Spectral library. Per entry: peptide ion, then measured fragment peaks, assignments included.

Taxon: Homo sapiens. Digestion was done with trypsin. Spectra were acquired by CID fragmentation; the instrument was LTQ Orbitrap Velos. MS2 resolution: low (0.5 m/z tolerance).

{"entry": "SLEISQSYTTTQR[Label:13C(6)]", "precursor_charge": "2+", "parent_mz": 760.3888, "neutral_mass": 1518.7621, "peak_mz": [281.08, 309.36, 330.22, 361.24, 410.18, 415.30, 443.26, 465.27, 475.23, 493.26, 511.19, 512.26, 527.12, 530.56, 576.25, 612.29, 613.35, 651.44, 660.60, 668.41, 675.27, 699.13, 700.26, 708.42, 709.47, 710.31, 711.28, 718.46, 719.57, 720.38, 725.41, 727.42, 728.41, 729.08, 730.24, 731.62, 775.30, 776.46, 844.15, 862.37, 863.34, 864.27, 867.43, 908.43, 921.59, 965.56, 990.37, 991.41, 1009.41, 1010.39, 1041.20, 1059.35, 1077.40, 1078.43, 1079.39, 1164.33, 1165.50, 1166.54, 1173.64, 1190.66, 1191.47, 1192.39, 1276.54, 1321.54], "relInt": [0.11, 0.16, 0.23, 0.12, 0.21, 0.15, 0.14, 0.15, 0.13, 0.17, 0.56, 0.16, 0.15, 0.17, 0.15, 0.87, 0.24, 0.11, 0.12, 0.13, 0.11, 0.14, 0.22, 0.23, 0.26, 0.13, 0.14, 0.11, 0.16, 0.10, 0.35, 0.14, 0.15, 0.14, 0.18, 0.13, 0.74, 0.19, 0.21, 1.00, 0.48, 0.15, 0.14, 0.11, 0.16, 0.14, 0.33, 0.28, 0.20, 0.18, 0.12, 0.16, 0.72, 0.43, 0.17, 0.11, 0.22, 0.17, 0.11, 0.24, 0.19, 0.13, 0.12, 0.16], "label": ["", "", "b3", "", "y3", "", "b4", "", "", "y4-H2O", "y4", "", "", "", "", "y5", "y5 M+1", "", "", "", "", "", "", "", "", "", "", "", "", "", "", "", "", "", "", "", "y6", "y6 M+1", "", "y7", "y7 M+1", "", "", "b8", "", "", "y8", "", "b9", "", "", "", "y9", "y9 M+1", "", "", "", "", "", "y10", "y10 M+1", "", "", "b12-H2O"]}
Assignment confidence: 99%

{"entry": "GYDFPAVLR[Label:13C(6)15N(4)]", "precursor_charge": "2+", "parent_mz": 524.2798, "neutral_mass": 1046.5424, "peak_mz": [193.03, 221.07, 222.09, 235.17, 283.06, 284.02, 298.23, 336.15, 337.19, 356.58, 387.43, 396.37, 397.37, 414.40, 436.97, 438.25, 439.15, 444.19, 445.22, 452.45, 455.20, 456.18, 465.12, 468.31, 469.05, 476.17, 477.31, 482.35, 483.11, 484.09, 484.88, 487.29, 489.37, 490.32, 494.22, 495.46, 496.48, 497.28, 498.23, 563.24, 564.28, 565.28, 566.28, 580.19, 581.18, 629.35, 630.51, 651.33, 652.41, 655.67, 665.56, 670.94, 689.45, 711.41, 712.39, 713.42, 732.31, 750.27, 751.40, 770.40, 809.37, 826.38, 827.43, 828.40], "relInt": [0.14, 0.09, 0.01, 0.01, 0.03, 0.01, 0.05, 0.28, 0.06, 0.02, 0.02, 0.01, 0.03, 0.01, 0.02, 0.10, 0.03, 0.02, 0.01, 0.01, 0.24, 0.05, 0.02, 0.05, 0.01, 0.01, 0.02, 0.01, 0.19, 0.04, 0.01, 0.02, 0.02, 0.02, 0.01, 0.02, 0.01, 0.02, 0.01, 0.01, 0.11, 1.00, 0.31, 0.02, 0.02, 0.03, 0.02, 0.01, 0.01, 0.02, 0.01, 0.01, 0.02, 0.03, 0.20, 0.07, 0.01, 0.02, 0.01, 0.01, 0.02, 0.03, 0.28, 0.12], "label": ["a2", "b2", "", "", "", "", "y2", "b3", "", "", "", "", "y3", "", "", "", "", "", "", "", "a4", "", "", "y4", "", "", "", "", "b4", "b4 M+1", "", "", "", "", "", "", "", "", "", "", "", "y5", "y5 M+1", "b5", "", "", "", "", "", "", "", "", "", "", "y6", "y6 M+1", "", "b7", "b7 M+1", "", "", "", "y7", "y7 M+1"]}
Assignment confidence: 99%

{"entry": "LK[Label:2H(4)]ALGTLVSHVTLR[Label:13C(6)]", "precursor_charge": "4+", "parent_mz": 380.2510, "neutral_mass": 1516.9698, "peak_mz": [133.11, 157.19, 185.21, 225.09, 247.51, 264.24, 273.19, 280.58, 285.68, 294.41, 307.25, 310.93, 316.34, 319.71, 323.39, 324.28, 327.06, 328.39, 329.27, 334.24, 335.17, 336.45, 337.41, 342.41, 343.29, 344.46, 345.24, 346.30, 349.06, 350.46, 351.33, 352.22, 353.26, 395.21, 396.23, 400.24, 409.32, 410.24, 413.14, 419.09, 438.27, 456.69, 457.34, 458.12, 463.12, 464.15, 465.87, 469.09, 487.37, 494.31, 495.43, 503.88, 505.45, 526.60, 531.33, 532.33, 535.80, 536.69, 544.57, 570.35, 588.38, 589.34, 592.47, 628.00], "relInt": [0.04, 0.03, 0.04, 0.08, 0.07, 0.07, 0.09, 0.04, 0.04, 0.06, 0.03, 0.09, 0.16, 0.24, 0.03, 0.03, 0.03, 0.39, 0.04, 0.10, 0.08, 0.14, 0.07, 0.15, 0.03, 0.08, 0.08, 0.05, 0.03, 0.05, 0.07, 0.09, 0.04, 0.24, 0.05, 0.06, 1.00, 0.05, 0.06, 0.19, 0.04, 0.04, 0.05, 0.05, 0.35, 0.03, 0.37, 0.08, 0.04, 0.24, 0.07, 0.14, 0.03, 0.03, 0.03, 0.03, 0.26, 0.03, 0.04, 0.07, 0.08, 0.04, 0.05, 0.04], "label": ["", "", "", "", "", "", "y7+++", "", "", "", "", "y8+++", "y5++", "", "", "", "", "", "", "", "", "", "", "b7-H2O++ or b10+++", "", "", "", "", "", "", "", "", "", "y3", "y3 M+1", "", "y7++", "", "", "", "", "", "", "", "", "", "y8++", "", "b5", "y4", "y4 M+1", "b10-H2O++", "", "", "", "", "y10-H2O++", "", "", "", "b6", "b6 M+1", "", ""]}
Assignment confidence: 99%

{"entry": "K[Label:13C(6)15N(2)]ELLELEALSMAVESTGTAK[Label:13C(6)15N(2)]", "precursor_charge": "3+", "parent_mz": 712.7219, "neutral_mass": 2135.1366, "peak_mz": [384.35, 470.28, 485.28, 519.19, 536.30, 542.53, 543.34, 554.23, 558.88, 563.30, 567.46, 572.25, 576.73, 581.37, 585.48, 587.61, 598.47, 599.38, 603.11, 621.14, 624.58, 640.27, 660.45, 665.40, 669.01, 669.96, 677.38, 678.65, 680.12, 681.14, 682.07, 683.28, 684.43, 726.21, 734.42, 747.77, 769.65, 771.44, 782.60, 783.34, 798.68, 800.45, 801.37, 826.56, 834.46, 836.59, 863.39, 867.75, 871.50, 877.33, 896.73, 905.44, 906.09, 934.45, 938.63, 939.67, 940.63, 955.78, 956.50, 958.24, 1002.58, 1083.55, 1084.57, 1134.60], "relInt": [0.19, 0.17, 0.26, 0.17, 0.18, 0.62, 0.24, 0.17, 0.22, 0.21, 0.35, 0.56, 0.17, 0.33, 0.17, 0.18, 0.17, 0.24, 0.24, 0.18, 0.34, 0.17, 0.25, 0.23, 0.40, 0.21, 0.29, 0.20, 0.25, 0.19, 0.21, 0.72, 0.23, 0.23, 0.17, 0.23, 0.23, 0.17, 0.31, 0.37, 0.18, 1.00, 0.17, 0.35, 0.25, 0.19, 0.21, 0.34, 0.63, 0.27, 0.32, 0.36, 0.32, 0.22, 0.24, 0.31, 0.19, 0.19, 0.52, 0.28, 0.17, 0.37, 0.56, 0.25], "label": ["y4", "", "y5", "", "", "", "", "", "b10-H2O++", "", "", "y6", "", "", "", "", "", "", "", "", "", "", "", "", "b12++", "", "", "", "", "", "", "", "", "", "b6", "", "", "", "", "", "", "y8", "y8 M+1", "b15++", "", "", "", "", "y9", "", "", "b17++", "", "b8", "", "", "", "", "b18++", "", "y10", "", "", "b10"]}
Assignment confidence: 99%